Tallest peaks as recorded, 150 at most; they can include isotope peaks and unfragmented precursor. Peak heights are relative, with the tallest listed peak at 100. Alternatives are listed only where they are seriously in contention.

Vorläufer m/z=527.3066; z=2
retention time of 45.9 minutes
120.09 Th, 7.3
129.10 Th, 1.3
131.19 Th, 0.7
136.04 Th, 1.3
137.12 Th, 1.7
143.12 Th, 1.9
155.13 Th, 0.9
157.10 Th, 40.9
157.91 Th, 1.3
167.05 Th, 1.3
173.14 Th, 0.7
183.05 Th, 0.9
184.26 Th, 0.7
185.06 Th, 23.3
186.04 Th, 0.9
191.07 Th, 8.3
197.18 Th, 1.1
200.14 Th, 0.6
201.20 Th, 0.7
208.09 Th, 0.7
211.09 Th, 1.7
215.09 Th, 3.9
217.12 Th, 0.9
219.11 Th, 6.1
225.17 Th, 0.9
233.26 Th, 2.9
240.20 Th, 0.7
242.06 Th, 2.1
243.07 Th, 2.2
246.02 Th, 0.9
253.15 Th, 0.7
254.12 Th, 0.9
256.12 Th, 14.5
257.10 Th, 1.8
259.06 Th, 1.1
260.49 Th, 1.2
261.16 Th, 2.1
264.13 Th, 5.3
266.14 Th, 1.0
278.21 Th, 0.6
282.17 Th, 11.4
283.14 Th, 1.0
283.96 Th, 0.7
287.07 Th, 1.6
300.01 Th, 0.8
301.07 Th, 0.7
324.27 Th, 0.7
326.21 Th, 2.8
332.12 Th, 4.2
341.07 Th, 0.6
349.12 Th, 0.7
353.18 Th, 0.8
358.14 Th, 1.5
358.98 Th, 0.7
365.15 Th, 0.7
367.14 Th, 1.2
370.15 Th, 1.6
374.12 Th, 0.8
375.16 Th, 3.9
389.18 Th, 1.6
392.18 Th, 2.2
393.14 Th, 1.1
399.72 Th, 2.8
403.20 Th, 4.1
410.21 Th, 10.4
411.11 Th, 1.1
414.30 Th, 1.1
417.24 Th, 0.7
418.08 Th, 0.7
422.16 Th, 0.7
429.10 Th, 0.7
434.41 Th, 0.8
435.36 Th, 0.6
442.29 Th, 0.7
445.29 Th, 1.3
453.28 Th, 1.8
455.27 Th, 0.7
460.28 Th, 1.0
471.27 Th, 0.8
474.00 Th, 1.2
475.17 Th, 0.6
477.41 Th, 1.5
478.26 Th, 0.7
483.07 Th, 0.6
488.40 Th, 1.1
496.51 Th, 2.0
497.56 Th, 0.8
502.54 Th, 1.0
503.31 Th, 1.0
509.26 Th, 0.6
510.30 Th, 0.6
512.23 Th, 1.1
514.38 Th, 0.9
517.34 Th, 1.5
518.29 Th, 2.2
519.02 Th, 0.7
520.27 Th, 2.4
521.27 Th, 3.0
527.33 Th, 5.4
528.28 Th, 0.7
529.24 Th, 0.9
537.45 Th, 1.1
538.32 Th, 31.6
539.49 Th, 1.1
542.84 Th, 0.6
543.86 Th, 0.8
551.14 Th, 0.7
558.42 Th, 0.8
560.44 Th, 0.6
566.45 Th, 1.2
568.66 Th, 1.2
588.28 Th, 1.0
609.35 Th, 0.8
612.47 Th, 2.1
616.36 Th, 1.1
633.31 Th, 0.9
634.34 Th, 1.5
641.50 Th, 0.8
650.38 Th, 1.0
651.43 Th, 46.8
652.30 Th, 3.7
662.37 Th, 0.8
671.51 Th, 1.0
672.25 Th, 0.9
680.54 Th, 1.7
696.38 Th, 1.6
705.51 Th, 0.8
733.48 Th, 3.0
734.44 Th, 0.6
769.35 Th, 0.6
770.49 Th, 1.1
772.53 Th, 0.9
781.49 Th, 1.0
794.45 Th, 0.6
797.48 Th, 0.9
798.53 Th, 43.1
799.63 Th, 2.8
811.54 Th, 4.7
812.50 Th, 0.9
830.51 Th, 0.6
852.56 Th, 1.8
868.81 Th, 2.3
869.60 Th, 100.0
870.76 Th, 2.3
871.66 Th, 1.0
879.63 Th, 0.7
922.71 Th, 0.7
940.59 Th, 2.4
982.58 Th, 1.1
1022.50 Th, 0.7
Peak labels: 869.60 -> y7 | 651.43 -> y5 | 798.53 -> y6 | 157.10 -> a2 | 538.32 -> y4 | 185.06 -> y1 or b2 | 256.12 -> b3 | 282.17 -> y2 | 410.21 -> y3 | 120.09 -> imm F | 264.13 -> y2-H2O | 403.20 -> b4 | 375.16 -> a4 | 652.30 -> y5 isotope | 521.27 -> y4-NH3 | 326.21 -> y5++ | 799.63 -> y6 isotope | 399.72 -> y6++ | 520.27 -> y4-H2O | 870.76 -> y7 isotope | 518.29 -> precursor-H2O++ | 392.18 -> y3-H2O | 539.49 -> y4 isotope | 411.11 -> y3 isotope
Potential peptides:
1. AIAFLQQPR[+10.0083] 99%
Intensity explained: 70% | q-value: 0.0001 | Protein match: Trifunctional purine biosynthetic protein adenosine-3 (GART, P22102) | Protein positions: 425-433

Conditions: Taxonomy: Homo sapiens. Recorded for this sample: strain: HEK293 Flp-In T-REx; material: whole cell lysate; medium: SILAC DMEM high glucose with 10% dialyzed FBS; time: 72 h after siRNA transfection; silac mix: TRABD siRNA versus non-targeting siRNA. Proteins were digested with trypsin. Peptides were fragmented with HCD and the spectra were recorded on Orbitrap Ascend. Low-resolution MS/MS; allow 0.5 m/z on fragment masses.